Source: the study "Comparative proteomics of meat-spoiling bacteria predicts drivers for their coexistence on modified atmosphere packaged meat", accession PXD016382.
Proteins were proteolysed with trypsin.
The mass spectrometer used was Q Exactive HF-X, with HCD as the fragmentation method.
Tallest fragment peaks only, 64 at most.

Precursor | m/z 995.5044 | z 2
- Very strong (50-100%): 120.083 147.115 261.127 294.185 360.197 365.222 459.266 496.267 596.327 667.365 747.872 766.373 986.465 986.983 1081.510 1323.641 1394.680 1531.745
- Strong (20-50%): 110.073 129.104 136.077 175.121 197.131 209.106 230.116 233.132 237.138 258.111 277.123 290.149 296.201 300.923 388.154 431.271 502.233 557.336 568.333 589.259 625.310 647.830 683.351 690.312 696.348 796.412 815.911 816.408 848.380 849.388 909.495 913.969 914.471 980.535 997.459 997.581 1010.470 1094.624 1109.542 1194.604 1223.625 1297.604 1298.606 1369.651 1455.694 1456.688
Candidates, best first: {"YPVVHAELANEAAEMAFK": 0.99}
PTMs: none
Calculated monoisotopic mass: 1988.9666 Da
Precursor error: +13.9 ppm
Explained intensity: 72%
Bonds covered: 16 of 17
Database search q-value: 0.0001
From protein: Valine--tRNA ligase (valS, A0ABP2B5J3)
Position in protein: 723-740
Order not shown by the fragments: N10-E11
Annotation: 147.12 y1, 294.19 y2, 365.22 y3, 496.27 y4, 625.31 y5, 696.35 y6, 1010.47 y9, 1081.51 y10, 1194.60 y11, 1323.64 y12, 1394.68 y13, 1531.75 y14, 766.37 y14++, 815.91 y15++, 913.97 y17++, 261.13 b2, 360.20 b3, 459.27 b4, 596.33 b5, 667.37 b6, 796.41 b7, 909.50 b8, 980.54 b9, 1223.63 b11, 647.83 b12++, 683.35 b13++, 747.87 b14++, 129.10 y1-H2O, 233.13 a2, 431.27 a4, 568.33 a5, 986.98 p-NH3++, 197.13 int PV, 209.11 int HA, 237.14 int VH, 296.20 int PVV, 110.07 immonium H, 120.08 immonium F, 136.08 immonium Y, 816.41 y15++ iso1, 914.47 y17++ iso1